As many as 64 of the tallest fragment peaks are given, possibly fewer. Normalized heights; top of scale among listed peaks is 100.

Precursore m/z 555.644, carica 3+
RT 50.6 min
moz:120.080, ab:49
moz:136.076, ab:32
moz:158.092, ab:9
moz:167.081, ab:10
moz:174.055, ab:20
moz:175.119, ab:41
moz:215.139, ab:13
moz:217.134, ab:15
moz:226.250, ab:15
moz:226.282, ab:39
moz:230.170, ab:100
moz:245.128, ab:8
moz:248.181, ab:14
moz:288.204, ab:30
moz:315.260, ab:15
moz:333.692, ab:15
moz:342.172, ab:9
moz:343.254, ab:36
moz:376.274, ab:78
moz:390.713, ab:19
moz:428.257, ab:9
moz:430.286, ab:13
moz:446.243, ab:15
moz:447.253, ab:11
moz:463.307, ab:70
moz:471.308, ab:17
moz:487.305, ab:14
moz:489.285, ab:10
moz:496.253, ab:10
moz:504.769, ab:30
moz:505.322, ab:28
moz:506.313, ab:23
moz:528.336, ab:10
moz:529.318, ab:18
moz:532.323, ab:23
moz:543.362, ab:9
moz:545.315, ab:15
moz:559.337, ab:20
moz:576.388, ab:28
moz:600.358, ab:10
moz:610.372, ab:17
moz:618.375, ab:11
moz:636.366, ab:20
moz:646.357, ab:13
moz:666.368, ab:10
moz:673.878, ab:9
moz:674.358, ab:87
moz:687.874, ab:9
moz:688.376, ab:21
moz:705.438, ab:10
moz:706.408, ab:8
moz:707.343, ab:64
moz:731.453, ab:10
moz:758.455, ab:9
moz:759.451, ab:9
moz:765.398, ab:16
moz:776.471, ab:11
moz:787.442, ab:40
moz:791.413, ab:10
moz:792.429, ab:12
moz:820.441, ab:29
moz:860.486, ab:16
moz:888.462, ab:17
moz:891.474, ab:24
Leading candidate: [TMT6plex]-SEVELLEMEK[TMT6plex]
Probability correct: 99%
Backbone bonds with an ion: 8 of 9 | Protein's organism: Homo sapiens | Measured neutral mass: 1663.910 Da | Order not shown by the fragments: S1-E2
Peaks accounted for:
| m/z | ion |
|---|---|
| 230.17 | cleaved tag |
| 376.27 | y(1) |
| 446.24 | b(2) |
| 487.31 | y(2)-H2O |
| 505.32 | y(2) |
| 545.32 | b(3) |
| 636.37 | y(3) |
| 674.36 | b(4) |
| 759.45 | a(5) |
| 765.40 | y(4) |
| 787.44 | b(5) |
| 860.49 | y(5)-H2O |

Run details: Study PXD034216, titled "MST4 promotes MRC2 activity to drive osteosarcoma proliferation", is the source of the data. The sample originates from Homo sapiens. Sample conditions: strain: SaOS-2; material: osteosarcoma cells; tmt mix: MST4 overexpression and empty vector control, three replicates each. Digested with trypsin. The measurements used Orbitrap Fusion as the mass spectrometer and HCD for fragmentation.